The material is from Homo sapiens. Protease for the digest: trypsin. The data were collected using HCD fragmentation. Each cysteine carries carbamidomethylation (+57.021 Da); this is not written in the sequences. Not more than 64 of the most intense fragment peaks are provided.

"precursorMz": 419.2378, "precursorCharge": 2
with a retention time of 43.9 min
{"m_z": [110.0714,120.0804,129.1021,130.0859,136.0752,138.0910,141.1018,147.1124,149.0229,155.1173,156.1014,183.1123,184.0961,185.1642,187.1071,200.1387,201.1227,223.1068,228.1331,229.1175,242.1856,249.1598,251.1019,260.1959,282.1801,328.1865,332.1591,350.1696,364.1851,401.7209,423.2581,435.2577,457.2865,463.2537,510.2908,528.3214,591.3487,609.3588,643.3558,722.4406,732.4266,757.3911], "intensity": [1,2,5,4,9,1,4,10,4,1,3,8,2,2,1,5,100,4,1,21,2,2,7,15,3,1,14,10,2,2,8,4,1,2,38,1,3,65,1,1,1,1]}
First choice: N[Deamidated]LVSYLK - 99%
Molecular formula: C39H64N8O12; Calculated mass: 836.4644 Da; Precursor error: -4.0 ppm; Share of listed intensity explained: 87%; Measured neutral mass: 836.461 Da; Order taken from the database: none
Fragment ions:
129.1021,y1-H2O
130.0859,y1-NH3
136.0752,imm(Y)
147.1124,y1
187.1071,internal VS
201.1227,a2
223.1068,internal SY-CO
229.1175,b2
242.1856,y2-H2O
251.1019,internal SY
260.1959,y2
328.1865,b3
332.1591,internal VSY-H2O
350.1696,internal VSY
364.1851,internal SYL
423.2581,y3
463.2537,internal LVSY
510.2908,y4
591.3487,y5-H2O
609.3588,y5
722.4406,y6